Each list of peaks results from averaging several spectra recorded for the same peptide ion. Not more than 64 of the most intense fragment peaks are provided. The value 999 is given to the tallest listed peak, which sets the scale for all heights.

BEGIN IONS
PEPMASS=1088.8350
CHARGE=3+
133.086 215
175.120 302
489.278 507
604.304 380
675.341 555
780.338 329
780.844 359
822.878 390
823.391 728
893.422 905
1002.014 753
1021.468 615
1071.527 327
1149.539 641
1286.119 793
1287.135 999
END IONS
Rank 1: LGGM[+15.9949]RPFSGM[+15.9949]TGYDGIVAC[+57.0215]LQQAM[+15.9949]ADSQVR
How sure: fairly confident, 90%
PTMs: oxidation on M4, oxidation on M10, carbamidomethylation on C19 and oxidation on M24; Chemical formula: C135H218N40O46S4; Calculated mass: 3263.4832 Da; Matched intensity: 52%; Order not shown by the fragments: L1-G15, I16-L20, A23-M24, S27-V29
Labelled peaks:
* 175.120 = y1
* 489.278 = y4
* 604.304 = y5
* 675.341 = y6
* 780.338 = b15 2+
* 780.844 = b15 2+ iso1
* 893.422 = y8
* 1021.468 = y9
* 1149.539 = y10

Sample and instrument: Derived from Escherichia coli. These are HCD spectra.